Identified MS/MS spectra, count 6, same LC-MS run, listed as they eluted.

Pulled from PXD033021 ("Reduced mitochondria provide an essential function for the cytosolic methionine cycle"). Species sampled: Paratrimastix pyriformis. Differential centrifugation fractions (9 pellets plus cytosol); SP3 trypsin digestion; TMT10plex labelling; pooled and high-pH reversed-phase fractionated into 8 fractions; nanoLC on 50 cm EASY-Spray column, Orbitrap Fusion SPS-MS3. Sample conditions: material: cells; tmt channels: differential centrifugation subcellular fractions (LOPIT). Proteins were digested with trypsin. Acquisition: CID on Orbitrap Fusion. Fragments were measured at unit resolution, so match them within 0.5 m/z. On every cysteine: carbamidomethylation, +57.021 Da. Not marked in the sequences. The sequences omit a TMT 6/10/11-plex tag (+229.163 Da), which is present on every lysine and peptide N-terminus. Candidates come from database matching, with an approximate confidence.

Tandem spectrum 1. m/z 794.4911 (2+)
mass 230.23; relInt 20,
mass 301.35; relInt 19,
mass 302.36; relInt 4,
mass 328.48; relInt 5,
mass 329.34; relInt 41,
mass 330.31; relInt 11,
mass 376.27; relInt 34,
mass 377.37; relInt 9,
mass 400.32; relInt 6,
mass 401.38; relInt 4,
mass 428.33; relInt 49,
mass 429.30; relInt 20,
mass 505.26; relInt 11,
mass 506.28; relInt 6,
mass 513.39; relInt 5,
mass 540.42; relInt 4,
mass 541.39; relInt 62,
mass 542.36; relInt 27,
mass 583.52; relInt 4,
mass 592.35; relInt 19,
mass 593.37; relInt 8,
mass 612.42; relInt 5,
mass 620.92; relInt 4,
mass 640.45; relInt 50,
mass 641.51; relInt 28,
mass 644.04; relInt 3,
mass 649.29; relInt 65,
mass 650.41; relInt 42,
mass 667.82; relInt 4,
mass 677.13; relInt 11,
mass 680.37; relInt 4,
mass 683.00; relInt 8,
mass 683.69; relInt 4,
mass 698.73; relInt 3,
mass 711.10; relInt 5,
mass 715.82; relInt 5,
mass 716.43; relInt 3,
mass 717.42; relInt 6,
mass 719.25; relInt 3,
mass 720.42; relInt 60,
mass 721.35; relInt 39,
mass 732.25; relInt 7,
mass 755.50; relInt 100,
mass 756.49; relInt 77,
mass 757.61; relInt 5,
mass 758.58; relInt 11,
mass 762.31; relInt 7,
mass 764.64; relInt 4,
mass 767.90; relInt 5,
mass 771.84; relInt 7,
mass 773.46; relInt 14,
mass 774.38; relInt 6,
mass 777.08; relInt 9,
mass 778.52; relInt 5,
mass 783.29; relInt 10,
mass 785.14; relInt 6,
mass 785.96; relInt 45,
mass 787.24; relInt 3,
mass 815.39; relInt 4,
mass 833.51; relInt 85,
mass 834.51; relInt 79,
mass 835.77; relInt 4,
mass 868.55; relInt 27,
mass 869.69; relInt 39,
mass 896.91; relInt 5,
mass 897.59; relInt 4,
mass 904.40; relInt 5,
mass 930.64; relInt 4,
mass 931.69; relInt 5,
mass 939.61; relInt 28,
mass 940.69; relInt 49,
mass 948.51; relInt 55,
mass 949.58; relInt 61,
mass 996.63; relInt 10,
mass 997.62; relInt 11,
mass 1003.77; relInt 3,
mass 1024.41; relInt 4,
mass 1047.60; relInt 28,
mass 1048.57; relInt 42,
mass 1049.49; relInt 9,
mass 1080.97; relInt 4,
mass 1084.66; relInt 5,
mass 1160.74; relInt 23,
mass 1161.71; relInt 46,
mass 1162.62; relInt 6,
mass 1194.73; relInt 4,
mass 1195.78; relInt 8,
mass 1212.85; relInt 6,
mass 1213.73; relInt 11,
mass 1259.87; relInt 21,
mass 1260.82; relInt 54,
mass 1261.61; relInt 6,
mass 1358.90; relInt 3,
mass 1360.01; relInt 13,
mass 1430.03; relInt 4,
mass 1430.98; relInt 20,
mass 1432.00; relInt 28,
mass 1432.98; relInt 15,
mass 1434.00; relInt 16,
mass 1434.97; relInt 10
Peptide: VVLVDLAGSEK, probability 0.99
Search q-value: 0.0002
Fragment assignments:
a1 301.35
b1 329.34
y1 376.27
y1 13C 377.37
a2 400.32
b2 428.33
y2 505.26
a3 513.39
b3 541.39
b3 13C 542.36
y3 592.35
y3 13C 593.37
a4 612.42
b4 640.45
y4 649.29
y5 720.42
b5 755.50
precursor-H2O^2 785.96
y6-H2O 815.39
y6 833.51
b6 868.55
b7 939.61
y7 948.51
b8 996.63
y8 1047.60
y9 1160.74
b10-H2O 1194.73
b10 1212.85
y10 1259.87

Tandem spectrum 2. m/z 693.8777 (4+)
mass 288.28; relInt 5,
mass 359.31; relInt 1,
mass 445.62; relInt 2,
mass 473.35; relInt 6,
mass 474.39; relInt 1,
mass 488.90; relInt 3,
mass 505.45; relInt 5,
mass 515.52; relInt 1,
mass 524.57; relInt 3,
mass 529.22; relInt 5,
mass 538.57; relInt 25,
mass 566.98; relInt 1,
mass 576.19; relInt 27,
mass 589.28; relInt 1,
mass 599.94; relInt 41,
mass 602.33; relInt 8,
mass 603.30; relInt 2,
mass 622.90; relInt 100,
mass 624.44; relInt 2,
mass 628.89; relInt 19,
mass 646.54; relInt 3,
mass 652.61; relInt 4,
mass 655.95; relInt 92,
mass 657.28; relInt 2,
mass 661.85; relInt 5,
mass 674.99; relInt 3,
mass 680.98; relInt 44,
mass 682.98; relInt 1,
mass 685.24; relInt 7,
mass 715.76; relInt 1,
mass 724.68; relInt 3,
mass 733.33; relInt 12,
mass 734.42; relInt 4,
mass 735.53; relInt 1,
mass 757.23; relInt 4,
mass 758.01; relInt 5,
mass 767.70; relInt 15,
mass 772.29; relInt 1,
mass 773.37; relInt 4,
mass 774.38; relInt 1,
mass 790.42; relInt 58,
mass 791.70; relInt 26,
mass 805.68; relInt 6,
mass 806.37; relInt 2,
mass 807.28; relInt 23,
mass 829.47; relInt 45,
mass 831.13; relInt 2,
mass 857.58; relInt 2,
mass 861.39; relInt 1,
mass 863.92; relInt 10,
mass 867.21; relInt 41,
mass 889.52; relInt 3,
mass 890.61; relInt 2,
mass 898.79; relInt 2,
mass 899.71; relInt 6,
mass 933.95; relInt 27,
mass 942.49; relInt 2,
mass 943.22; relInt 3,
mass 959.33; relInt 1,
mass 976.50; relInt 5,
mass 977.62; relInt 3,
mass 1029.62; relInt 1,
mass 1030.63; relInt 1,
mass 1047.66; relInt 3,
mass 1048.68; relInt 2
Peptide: VMELHAHPLAANVLASVGMENAIR, probability 0.99
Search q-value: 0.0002
Fragment assignments:
y2 288.28
y4 473.35
y4 13C 474.39
y9^2 488.90
b13^3 538.57
b14^3 576.19
b15^3 599.94
y5 602.33
y5 13C 603.30
b16^3 628.89
b18^3 680.98
y6 733.33
y6 13C 734.42
b20^3 767.70
y7-NH3 773.37
y7-NH3 13C 774.38
y7 790.42
b13^2 807.28
b22^3 829.47
y17^2 or b14^2 863.92
b23^3 867.21
y8 889.52
y8 13C 890.61
b16-H2O^2 or b16-NH3^2 933.95
b16^2 942.49
y9 976.50
y9 13C 977.62

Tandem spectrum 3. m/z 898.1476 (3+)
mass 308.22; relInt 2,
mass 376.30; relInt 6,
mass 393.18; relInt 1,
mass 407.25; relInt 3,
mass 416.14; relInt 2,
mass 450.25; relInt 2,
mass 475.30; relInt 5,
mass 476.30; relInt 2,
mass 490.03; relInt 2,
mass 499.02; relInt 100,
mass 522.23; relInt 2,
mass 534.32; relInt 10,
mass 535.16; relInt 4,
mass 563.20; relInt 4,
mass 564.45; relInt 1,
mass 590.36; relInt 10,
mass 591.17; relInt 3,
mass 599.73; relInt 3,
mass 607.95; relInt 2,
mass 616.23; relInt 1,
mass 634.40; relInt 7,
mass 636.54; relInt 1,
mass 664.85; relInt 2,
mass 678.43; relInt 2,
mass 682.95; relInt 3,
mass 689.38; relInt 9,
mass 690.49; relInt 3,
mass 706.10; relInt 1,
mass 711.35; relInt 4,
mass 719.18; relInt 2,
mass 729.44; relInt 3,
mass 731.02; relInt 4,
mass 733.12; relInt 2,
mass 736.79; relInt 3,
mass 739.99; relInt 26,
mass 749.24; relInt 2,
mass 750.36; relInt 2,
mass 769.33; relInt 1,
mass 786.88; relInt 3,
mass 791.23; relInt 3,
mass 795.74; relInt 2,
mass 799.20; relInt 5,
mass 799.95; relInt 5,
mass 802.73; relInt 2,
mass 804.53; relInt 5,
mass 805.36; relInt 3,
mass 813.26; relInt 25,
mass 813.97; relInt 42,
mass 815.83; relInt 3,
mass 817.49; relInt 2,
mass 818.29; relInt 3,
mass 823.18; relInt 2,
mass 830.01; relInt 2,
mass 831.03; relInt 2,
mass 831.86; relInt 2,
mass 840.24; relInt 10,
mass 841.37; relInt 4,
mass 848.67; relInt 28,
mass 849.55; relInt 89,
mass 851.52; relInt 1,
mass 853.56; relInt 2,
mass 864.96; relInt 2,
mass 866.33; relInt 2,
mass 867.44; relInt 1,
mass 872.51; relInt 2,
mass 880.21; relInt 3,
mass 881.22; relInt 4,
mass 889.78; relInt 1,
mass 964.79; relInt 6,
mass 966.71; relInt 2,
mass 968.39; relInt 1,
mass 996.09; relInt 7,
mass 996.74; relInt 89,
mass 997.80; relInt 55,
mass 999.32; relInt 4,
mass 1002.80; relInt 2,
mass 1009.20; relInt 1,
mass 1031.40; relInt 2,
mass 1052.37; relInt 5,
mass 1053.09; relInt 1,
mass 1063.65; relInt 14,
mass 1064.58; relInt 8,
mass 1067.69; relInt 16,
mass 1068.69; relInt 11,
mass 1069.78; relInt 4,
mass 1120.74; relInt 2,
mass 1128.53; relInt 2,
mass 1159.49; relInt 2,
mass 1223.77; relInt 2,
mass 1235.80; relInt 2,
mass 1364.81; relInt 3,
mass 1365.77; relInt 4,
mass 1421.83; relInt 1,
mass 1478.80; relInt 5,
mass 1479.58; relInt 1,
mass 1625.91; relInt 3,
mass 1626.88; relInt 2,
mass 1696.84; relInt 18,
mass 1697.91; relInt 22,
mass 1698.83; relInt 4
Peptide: YGIDATNVGDEGGFAPPIVDVK, probability 0.99
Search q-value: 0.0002
Fragment assignments:
y1 376.30
y2 475.30
y7^2 499.02
y8^2 534.32
y3 590.36
y3 13C 591.17
y9^2 607.95
b4 678.43
b11^2 682.95
y4 689.38
y4 13C 690.49
b12^2 711.35
y12^2 729.44
b13-H2O^2 731.02
b13^2 739.99
y13^2 786.88
b14-H2O^2 804.53
b14^2 813.26
b15-H2O^2 840.24
b15^2 848.67
y15^2 864.96
y7 996.74
y7 13C 997.80
b8 1063.65
b8 13C 1064.58
y8 1067.69
y8 13C 1068.69
b9 1120.74
b11 1364.81
b13 1478.80
b14 1625.91
b14 13C 1626.88
b15 1696.84
b15 13C 1697.91

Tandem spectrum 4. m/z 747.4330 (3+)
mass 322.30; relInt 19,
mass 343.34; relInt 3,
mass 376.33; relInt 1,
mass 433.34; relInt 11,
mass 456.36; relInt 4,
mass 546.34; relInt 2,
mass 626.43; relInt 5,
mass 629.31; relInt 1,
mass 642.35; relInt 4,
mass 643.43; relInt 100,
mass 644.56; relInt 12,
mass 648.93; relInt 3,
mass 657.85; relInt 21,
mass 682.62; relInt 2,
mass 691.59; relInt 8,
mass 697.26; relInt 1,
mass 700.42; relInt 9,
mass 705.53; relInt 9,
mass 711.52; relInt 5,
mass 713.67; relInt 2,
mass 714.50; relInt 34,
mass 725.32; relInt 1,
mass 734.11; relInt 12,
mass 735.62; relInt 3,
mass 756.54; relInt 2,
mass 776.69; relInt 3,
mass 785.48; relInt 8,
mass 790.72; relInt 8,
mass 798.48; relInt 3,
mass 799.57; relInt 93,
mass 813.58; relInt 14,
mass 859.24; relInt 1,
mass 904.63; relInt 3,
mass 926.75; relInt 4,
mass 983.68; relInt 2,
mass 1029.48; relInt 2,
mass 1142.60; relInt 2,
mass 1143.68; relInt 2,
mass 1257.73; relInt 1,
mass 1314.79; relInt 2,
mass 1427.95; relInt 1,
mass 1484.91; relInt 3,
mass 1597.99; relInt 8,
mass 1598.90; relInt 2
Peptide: ILGLGDQGCNGIGIPIGK, probability 0.99
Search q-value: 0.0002
Fragment assignments:
y4^2 322.30
b1 343.34
y1 376.33
y2 433.34
b2 456.36
y3 546.34
y4 643.43
y4 13C 644.56
b11^2 or y11^2 657.85
b12-H2O^2 705.53
b12^2 714.50
b13-H2O^2 734.11
y5 756.54
b14-H2O^2 790.72
b6 798.48
b14^2 799.57
y6 813.58
b16^2 904.63
b9 1143.68
b13 1484.91
b14 1597.99
b14 13C 1598.90

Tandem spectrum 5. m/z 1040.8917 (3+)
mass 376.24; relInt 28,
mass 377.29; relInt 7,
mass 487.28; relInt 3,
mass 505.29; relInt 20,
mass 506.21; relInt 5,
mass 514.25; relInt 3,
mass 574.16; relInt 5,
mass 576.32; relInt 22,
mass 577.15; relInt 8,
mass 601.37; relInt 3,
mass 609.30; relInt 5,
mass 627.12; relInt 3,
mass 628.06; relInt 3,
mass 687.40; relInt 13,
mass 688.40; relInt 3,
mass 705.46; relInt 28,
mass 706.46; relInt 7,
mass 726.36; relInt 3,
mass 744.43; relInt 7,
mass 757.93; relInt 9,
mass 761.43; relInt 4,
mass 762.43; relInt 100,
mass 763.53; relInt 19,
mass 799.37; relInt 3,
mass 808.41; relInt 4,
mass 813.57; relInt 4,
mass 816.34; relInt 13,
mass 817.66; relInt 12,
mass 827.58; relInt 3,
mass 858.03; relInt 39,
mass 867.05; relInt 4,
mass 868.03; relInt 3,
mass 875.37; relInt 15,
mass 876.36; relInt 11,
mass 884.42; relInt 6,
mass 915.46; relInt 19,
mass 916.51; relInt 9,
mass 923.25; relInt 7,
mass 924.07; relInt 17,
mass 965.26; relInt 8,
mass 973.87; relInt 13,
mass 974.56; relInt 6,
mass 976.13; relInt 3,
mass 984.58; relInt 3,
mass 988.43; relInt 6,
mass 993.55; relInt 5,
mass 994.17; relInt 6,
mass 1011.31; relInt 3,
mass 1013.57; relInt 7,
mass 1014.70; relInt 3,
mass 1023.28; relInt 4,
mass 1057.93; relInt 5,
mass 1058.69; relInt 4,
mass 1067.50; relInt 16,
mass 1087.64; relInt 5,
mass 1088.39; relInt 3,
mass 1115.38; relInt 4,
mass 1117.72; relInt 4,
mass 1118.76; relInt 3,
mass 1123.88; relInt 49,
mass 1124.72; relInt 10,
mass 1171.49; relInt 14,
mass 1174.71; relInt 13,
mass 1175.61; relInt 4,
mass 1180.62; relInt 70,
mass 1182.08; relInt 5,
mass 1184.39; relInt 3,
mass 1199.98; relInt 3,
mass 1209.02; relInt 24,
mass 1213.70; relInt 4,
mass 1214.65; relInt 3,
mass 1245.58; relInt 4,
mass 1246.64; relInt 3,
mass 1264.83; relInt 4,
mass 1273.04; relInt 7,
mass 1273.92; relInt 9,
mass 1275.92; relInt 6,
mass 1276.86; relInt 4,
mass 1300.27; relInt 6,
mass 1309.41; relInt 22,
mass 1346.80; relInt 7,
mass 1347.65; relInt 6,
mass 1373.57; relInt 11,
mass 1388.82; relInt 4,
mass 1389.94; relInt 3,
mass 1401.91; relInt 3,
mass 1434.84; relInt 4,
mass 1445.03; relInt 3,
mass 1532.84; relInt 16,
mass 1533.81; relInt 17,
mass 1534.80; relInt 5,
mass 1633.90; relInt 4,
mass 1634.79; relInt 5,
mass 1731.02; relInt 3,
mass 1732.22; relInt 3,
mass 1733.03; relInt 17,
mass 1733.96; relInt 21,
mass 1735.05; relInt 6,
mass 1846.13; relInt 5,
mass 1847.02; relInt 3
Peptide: TQDIEVGDGTTSVTVLTGELLGEAEK, probability 0.99
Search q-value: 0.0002
Fragment assignments:
y1 376.24
y1 13C 377.29
y2-H2O 487.28
y2 505.29
y2 13C 506.21
y3 576.32
y3 13C 577.15
b4 687.40
y4 705.46
y4 13C 706.46
b13-H2O^2 757.93
y5 762.43
y5 13C 763.53
b5-NH3 799.37
b14-H2O^2 808.41
b5 816.34
b14^2 817.66
b15-H2O^2 858.03
b15^2 867.05
y6 875.37
b6 915.46
b6 13C 916.51
b17^2 973.87
b18-H2O^2 993.55
b19^2 1067.50
b8 1087.64
y8 1117.72
b20^2 1123.88
y9 1174.71
y9 13C 1175.61
b21^2 1180.62
b10 1245.58
b10 13C 1246.64
b11 1346.80
b11 13C 1347.65
b25^2 1373.57
y11 1388.82
y11 13C 1389.94
b13 1532.84
b13 13C 1533.81
b14 1633.90
b14 13C 1634.79

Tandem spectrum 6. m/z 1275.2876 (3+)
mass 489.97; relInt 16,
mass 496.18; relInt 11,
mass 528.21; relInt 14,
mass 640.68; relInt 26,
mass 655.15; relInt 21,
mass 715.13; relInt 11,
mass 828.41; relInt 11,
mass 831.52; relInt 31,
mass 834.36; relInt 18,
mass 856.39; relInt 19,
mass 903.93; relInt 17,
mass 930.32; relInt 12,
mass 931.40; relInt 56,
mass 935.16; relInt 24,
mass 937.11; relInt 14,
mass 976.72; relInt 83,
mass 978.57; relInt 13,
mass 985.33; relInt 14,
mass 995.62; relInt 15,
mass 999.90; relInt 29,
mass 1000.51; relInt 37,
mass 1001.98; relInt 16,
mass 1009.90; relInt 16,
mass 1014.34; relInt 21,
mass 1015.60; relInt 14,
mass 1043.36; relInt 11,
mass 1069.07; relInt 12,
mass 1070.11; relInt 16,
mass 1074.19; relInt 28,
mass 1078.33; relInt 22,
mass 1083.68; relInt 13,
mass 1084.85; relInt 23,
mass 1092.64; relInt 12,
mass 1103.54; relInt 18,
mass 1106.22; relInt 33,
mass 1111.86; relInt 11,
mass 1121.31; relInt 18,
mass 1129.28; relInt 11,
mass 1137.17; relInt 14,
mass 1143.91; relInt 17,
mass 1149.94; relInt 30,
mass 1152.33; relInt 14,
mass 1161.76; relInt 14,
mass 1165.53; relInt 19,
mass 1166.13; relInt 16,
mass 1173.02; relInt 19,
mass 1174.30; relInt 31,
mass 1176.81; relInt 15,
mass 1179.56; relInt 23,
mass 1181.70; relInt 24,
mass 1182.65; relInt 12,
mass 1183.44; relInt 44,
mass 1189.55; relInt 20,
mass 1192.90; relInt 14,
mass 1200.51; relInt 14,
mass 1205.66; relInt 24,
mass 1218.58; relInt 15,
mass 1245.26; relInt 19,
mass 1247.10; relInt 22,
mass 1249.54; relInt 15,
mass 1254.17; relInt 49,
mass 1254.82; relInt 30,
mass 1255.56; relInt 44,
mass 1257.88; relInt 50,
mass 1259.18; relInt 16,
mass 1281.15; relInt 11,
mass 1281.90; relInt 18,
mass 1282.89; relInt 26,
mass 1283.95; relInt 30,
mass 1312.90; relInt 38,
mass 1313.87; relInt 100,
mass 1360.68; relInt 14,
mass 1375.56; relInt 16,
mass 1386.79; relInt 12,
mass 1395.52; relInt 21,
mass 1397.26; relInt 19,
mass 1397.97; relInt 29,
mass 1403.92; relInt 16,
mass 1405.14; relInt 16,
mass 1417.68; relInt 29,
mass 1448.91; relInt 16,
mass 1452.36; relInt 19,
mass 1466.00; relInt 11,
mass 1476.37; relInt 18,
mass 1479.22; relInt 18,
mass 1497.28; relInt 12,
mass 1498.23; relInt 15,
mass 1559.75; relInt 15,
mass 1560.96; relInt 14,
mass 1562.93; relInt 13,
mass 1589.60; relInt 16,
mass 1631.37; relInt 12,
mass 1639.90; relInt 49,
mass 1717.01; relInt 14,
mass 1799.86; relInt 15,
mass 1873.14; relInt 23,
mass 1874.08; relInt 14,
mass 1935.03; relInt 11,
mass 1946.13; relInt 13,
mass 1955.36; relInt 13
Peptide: TCTEISPEWLIELAPSYYDM[Oxidation]SNFPTGEAK, probability 0.90
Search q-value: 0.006
Fragment assignments:
y7^2 489.97
y6 831.52
b5 834.36
b14^2 937.11
y15^2 976.72
y7 978.57
b7-H2O 1000.51
y8 1092.64
y9 1179.56
b18-H2O^2 1183.44
y19^2 1189.55
b19^2 1249.54
y22^2 1403.92
y23^2 1452.36
b23^2 1497.28
b11 1559.75
b14 1873.14
b14 13C 1874.08